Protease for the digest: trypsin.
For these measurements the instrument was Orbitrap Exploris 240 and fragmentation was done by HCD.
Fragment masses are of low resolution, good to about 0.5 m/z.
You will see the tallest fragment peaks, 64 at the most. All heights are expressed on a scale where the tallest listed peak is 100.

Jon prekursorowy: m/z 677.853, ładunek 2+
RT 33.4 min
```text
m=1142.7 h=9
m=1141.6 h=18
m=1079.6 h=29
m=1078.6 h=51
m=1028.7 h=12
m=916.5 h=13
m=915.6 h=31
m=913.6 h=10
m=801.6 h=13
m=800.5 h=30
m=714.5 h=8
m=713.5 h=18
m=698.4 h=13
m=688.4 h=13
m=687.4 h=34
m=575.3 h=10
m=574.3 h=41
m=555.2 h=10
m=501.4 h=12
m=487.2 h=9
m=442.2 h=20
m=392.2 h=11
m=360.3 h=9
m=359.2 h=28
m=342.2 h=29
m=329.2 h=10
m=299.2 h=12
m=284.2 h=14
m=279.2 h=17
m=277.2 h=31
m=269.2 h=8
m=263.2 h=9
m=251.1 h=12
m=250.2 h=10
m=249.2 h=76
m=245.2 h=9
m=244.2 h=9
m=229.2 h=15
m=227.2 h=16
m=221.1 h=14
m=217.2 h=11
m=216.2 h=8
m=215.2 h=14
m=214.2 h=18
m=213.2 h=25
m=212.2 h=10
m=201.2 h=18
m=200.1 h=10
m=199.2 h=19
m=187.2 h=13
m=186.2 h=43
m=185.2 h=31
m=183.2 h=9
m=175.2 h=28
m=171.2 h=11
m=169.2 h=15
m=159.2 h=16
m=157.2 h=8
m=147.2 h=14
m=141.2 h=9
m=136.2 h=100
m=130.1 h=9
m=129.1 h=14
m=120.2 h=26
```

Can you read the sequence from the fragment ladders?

The precursor m/z of 677.853 at charge 2+ translates to a neutral mass of 1353.691 Da.

Reading the y ions from the C-terminus, with water plus a proton (19.018) as the start:
y1 175.2: +156.2 = R
y3 359.2: +184.0 = possibly A + L/I, or P + S
y4 487.2: +128.0 = K/Q
y5 574.3: +87.1 = S
y6 687.4: +113.1 = L/I
y7 800.5: +113.1 = L/I
y8 915.6: +115.1 = D
y9 1078.6: +163.0 = Y
From: last y ion; to: whole peptide (MH+); difference: 276.1 = possibly E + F, or E + M(+15.99), or L/I + Y

Series: b; read from: N-terminus; start: a proton (1.007):
b2 277.2: +276.2 = possibly E + F, or E + M(+15.99), or L/I + Y
b4 555.2: +278.0 = possibly D + Y, or F + M, or M + M(+15.99)

From these steps alone: (276.2 Da)YDLLS(K/Q)(184.0 Da)R. L = Leu or Ile.

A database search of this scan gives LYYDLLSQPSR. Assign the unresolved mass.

LY accounts for the 276.2 gap (calc. 276.147).
PS accounts for the 184.0 gap (calc. 184.085).
Total: 1353.693 Da calculated, 1353.691 Da from the precursor.

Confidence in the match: almost certain, 99%
Marked peaks: immonium Y = 136.2, y1-H2O = 157.2, y1 = 175.2, y2-H2O = 244.2, y2-NH3 = 245.2, a2 = 249.2, b2 = 277.2, y3-NH3 = 342.2, y3 = 359.2, y3 M+1 = 360.3, y4 = 487.2, b4 = 555.2, y5 = 574.3, y5 M+1 = 575.3, y6 = 687.4, y6 M+1 = 688.4, y7 = 800.5, y7 M+1 = 801.6, y8 = 915.6, y8 M+1 = 916.5, y9 = 1078.6, y9 M+1 = 1079.6